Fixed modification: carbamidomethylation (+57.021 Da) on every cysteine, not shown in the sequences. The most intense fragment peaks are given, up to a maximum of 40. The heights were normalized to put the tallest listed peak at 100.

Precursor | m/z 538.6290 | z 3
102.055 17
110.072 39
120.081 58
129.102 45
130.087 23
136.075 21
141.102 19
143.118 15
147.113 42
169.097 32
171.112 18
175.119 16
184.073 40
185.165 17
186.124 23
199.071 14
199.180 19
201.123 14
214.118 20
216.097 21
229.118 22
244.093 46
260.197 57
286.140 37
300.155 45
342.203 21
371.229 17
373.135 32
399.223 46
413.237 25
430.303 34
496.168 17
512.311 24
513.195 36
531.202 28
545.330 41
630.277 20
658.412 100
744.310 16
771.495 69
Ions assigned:
mz,ion
102.055,imm E
129.102,y1-H2O
130.087,y1-NH3
143.118,internal AV-CO
147.113,y1
171.112,internal AV
186.124,internal VN-CO
201.123,internal LD-CO
214.118,internal VN
216.097,a2
229.118,internal LD
244.093,b2
260.197,y2
286.140,internal DAV
300.155,internal LDA
342.203,internal LLD
373.135,b3
399.223,internal LDAV
413.237,internal LLDA
430.303,y4
513.195,b5-H2O
531.202,b5
545.330,y5
630.277,b6
658.412,y6
744.310,b7
771.495,y7
Top hit: NEESAVNVLLDAVLK
Confidence in the match: 99%
Lower-ranked matches: nothing close
PTMs: none; Precursor mass error: -1.3 ppm; Explained intensity: 73%; Bonds covered: 11 of 14; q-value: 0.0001; Order not fixed by the main ion series: N1-E2, S4-A5, A12-V13

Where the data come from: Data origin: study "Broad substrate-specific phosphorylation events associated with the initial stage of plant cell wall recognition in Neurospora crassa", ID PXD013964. The sample was obtained from Neurospora crassa. Sample details: strain: FGSC 2489; genotype: wild type; medium: Vogel's salts, pre-grown on 2% sucrose; treatment: glucomannodextrins; dose: 2 mM; time: 2 minute. The proteins were cleaved with trypsin. The peptides were measured on Q Exactive.